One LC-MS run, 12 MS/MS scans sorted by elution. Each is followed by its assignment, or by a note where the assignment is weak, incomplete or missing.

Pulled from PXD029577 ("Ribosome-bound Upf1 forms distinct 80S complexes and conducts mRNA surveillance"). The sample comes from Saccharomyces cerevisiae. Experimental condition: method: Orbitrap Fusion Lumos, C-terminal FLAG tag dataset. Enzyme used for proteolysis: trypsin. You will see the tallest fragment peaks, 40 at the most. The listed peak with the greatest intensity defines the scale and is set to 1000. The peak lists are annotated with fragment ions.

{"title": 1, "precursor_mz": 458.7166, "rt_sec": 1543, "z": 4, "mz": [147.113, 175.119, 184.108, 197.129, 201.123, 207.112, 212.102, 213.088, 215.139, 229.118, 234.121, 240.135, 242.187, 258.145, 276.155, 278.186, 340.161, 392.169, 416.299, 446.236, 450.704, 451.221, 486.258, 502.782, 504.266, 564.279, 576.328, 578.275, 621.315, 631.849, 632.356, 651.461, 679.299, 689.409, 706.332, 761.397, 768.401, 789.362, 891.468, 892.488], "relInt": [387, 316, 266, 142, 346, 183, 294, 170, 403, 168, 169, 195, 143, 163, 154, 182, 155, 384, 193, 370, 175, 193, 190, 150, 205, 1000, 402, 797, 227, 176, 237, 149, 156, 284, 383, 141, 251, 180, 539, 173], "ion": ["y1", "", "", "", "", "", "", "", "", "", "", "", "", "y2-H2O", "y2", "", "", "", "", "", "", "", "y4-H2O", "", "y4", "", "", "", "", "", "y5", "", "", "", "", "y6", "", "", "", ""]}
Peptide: NNSFEHDNLEKDIEK
Certainty: strong
Next best: nothing close
PTMs: none | Mass error: -0.6 ppm | Protein match: Ribosome quality control complex subunit 2 (RQC2, Q12532) | Residues the ladder does not order: N1-L9, D12-I13
Apparently also in the isolation window: LKEISDIC(cam)IKR (3+, m/z 458.93): 175.119 = y1, 242.187 = b2, 416.299 = y3, 576.328 = y4, 689.409 = y5, 891.468 = y7

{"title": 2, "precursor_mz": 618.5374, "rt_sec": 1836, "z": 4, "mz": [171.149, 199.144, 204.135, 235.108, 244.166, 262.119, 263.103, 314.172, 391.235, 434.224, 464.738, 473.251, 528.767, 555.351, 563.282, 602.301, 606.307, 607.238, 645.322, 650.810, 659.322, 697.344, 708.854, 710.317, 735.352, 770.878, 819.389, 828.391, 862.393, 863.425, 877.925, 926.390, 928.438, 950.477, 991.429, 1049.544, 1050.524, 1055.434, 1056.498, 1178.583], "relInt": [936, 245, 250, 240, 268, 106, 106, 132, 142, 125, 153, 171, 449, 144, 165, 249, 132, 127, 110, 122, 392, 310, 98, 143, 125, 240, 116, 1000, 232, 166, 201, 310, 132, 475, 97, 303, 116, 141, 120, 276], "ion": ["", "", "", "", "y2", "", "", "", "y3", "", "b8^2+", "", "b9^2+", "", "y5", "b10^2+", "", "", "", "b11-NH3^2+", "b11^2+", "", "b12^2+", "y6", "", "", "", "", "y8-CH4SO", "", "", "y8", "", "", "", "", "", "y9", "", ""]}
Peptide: KTERPMNAQFNVESEM(ox)GDFPK
Certainty: very strong
Next best: nothing close
PTMs: oxidation on M16 | Mass error: -2.1 ppm | Protein match: ATP-dependent helicase NAM7 (NAM7, P30771) | Residues the ladder does not order: K1-A8, S14-E15, G17-D18, P20-K21

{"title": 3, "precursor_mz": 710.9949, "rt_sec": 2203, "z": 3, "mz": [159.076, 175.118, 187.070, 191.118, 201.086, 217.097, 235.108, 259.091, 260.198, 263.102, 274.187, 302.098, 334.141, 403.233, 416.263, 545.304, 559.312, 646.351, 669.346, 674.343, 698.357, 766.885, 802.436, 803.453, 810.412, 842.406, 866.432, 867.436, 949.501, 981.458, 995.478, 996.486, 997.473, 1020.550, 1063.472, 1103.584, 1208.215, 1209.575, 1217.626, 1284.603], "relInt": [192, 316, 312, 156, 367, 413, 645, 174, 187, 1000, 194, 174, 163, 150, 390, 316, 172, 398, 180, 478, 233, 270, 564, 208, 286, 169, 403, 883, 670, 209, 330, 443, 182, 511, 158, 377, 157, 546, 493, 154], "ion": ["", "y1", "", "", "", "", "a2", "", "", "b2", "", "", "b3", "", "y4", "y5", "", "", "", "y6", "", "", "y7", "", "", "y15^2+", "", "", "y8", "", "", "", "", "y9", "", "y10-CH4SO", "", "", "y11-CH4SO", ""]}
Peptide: FDANSSDINM(ox)AFKEEGALR
Certainty: very strong
Next best: nothing close
PTMs: oxidation on M10 | Mass error: -2.8 ppm | Protein match: Importin beta SMX1 (SXM1, Q04175) | Residues the ladder does not order: F1-D2, S5-M10, G16-L18

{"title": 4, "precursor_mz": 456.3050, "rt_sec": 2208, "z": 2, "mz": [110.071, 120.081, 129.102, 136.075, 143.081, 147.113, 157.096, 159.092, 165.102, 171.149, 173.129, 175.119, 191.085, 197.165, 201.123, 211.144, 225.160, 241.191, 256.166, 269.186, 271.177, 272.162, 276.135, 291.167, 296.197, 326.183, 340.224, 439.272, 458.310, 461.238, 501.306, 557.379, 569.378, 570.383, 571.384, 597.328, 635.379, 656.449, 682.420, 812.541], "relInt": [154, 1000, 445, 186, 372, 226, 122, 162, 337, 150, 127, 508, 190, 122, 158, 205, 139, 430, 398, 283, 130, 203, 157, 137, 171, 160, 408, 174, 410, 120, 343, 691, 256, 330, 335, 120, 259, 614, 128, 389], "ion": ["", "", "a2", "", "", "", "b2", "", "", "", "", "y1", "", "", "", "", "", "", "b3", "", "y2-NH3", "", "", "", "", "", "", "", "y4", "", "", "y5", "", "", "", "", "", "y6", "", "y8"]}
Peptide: VGVVVGIIR
Certainty: very strong
Next best: nothing close
PTMs: none | Mass error: -1.0 ppm | Protein match: Tyrosine-protein phosphatase-like protein OCA2 (OCA2, P53949) | Residues the ladder does not order: G6-I8

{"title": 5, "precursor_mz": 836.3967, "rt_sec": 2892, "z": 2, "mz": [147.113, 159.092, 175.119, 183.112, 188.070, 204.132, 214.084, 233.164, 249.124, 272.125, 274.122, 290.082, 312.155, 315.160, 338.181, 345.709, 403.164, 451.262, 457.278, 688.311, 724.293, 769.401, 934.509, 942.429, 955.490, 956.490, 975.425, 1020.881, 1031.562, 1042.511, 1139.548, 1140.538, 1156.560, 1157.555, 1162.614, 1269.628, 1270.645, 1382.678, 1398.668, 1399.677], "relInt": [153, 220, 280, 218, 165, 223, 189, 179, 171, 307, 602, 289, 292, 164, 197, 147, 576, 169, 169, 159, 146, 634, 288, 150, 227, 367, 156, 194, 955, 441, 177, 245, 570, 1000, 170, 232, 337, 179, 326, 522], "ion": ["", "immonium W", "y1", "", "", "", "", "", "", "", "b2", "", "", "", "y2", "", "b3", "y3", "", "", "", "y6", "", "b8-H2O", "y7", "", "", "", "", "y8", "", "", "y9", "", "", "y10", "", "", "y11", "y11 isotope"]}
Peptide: LC(cam)EINSWGFNIYR
Certainty: very strong
Next best: nothing close
PTMs: carbamidomethylation on C2 | Mass error: -5.2 ppm | Protein match: Uncharacterized protein YOL098C (YOL098C, Q12496) | Residues the ladder does not order: L1-C2, G8-N10

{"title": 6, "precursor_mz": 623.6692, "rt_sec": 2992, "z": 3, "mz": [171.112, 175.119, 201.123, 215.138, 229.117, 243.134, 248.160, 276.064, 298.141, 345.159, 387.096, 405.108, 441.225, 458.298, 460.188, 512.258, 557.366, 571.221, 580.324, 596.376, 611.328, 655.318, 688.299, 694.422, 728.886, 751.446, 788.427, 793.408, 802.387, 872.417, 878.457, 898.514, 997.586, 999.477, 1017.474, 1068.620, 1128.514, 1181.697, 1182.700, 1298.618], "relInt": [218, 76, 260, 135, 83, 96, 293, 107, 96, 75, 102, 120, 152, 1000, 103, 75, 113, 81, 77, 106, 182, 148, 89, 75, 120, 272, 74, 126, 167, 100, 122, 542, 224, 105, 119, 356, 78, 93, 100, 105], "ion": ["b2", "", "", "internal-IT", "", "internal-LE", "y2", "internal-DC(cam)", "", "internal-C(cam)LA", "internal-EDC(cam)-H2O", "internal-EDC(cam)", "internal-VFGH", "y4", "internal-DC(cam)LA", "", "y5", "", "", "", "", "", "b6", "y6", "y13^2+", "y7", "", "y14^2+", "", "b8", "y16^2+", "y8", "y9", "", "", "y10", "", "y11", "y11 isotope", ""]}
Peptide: LGLEDC(cam)LAVFGHVPITK
Certainty: very strong
Next best: nothing close
PTMs: carbamidomethylation on C6 | Mass error: -0.4 ppm | Protein match: Uncharacterized protein YDR476C (YDR476C, Q03362) | Residues the ladder does not order: D5-C6, P14-I15, T16-K17

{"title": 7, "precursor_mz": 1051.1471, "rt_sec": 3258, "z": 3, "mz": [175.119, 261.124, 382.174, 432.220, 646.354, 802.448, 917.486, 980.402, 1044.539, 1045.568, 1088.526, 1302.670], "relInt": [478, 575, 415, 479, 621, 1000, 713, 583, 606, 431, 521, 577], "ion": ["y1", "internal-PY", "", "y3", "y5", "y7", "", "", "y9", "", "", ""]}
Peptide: MNPYLSEFPSNMFYEGSLQNGVTIEQR
Certainty: weak
Next best: nothing close

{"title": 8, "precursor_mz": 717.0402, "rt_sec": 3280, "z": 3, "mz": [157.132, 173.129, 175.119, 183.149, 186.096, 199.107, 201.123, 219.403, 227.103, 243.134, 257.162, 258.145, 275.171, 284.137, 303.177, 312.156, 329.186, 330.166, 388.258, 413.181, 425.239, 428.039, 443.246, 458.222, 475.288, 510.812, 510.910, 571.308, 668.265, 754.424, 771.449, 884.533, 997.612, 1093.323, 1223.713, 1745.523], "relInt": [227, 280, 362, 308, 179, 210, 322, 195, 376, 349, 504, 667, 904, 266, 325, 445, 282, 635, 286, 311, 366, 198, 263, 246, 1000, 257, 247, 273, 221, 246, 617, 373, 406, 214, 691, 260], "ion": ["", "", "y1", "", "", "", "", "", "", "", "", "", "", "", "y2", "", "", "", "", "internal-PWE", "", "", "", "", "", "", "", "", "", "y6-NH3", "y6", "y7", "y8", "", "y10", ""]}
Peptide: TSNPNPWEPELLNQLIQR
Certainty: strong
Next best: nothing close
PTMs: none | Mass error: +1.1 ppm | Protein match: Protein KTI12 (KTI12, P34253) | Residues the ladder does not order: T1-E8, P9-E10, N13-I16

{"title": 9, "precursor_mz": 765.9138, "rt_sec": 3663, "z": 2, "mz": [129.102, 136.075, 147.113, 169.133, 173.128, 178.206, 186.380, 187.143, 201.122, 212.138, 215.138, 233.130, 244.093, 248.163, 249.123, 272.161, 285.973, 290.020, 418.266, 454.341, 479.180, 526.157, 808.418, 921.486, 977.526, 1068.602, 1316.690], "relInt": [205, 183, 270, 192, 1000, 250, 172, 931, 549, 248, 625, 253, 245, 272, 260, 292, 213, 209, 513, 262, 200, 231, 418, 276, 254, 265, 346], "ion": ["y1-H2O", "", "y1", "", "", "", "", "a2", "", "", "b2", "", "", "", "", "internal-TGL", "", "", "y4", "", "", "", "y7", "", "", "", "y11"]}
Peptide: TIFTFIFNETGLK
Certainty: strong
Next best: nothing close
PTMs: none | Mass error: +0.0 ppm | Protein match: Nuclear cap-binding protein complex subunit 1 (STO1, P34160) | Residues the ladder does not order: T1-I2, F3-I6, F7-E9, T10-L12

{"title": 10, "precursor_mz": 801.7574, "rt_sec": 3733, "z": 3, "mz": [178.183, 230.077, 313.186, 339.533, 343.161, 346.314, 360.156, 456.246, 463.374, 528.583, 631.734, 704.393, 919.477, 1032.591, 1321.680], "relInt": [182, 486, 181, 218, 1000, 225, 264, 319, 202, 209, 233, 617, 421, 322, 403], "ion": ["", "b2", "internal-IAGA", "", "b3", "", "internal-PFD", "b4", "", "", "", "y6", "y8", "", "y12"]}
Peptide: NDLIAGAIGGTVGTMLNTPFDVVK
Certainty: strong
Next best: nothing close
PTMs: none | Mass error: -0.5 ppm | Protein match: Mitochondrial 2-oxodicarboxylate carrier 2 (ODC2, Q99297) | Residues the ladder does not order: N1-D2, A5-V12, G13-L16, N17-T18, P19-K24

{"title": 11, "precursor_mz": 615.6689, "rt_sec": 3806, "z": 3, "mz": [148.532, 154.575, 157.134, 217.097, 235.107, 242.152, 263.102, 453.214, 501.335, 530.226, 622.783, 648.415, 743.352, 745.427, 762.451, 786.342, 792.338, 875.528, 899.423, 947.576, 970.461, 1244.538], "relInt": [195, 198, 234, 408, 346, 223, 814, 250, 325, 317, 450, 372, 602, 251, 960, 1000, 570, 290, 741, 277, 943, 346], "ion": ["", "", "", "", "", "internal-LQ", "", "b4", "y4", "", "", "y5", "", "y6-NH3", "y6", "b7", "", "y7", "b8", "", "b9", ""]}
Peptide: DLSHFGEIALNFLQIK
Certainty: strong
Next best: nothing close
PTMs: none | Mass error: +0.9 ppm | Protein match: Vacuolar membrane protein PEP3 (PEP3, P27801) | Residues the ladder does not order: D1-H4, F5-E7, L13-K16

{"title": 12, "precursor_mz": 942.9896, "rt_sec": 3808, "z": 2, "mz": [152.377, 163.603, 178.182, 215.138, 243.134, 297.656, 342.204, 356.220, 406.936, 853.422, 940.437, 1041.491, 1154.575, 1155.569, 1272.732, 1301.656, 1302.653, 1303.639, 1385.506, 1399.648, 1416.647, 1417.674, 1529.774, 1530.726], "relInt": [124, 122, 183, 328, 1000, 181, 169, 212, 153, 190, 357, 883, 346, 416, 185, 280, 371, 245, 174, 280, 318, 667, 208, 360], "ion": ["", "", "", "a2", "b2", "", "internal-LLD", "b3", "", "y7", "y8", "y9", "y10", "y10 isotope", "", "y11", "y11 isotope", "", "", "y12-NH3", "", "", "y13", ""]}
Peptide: LELLDFLTSNLSNYSR
Certainty: strong
Next best: nothing close
PTMs: none | Mass error: +0.9 ppm | Protein match: Nucleoporin NUP192 (NUP192, P47054) | Residues the ladder does not order: L1-E2, L4-D5, N10-R16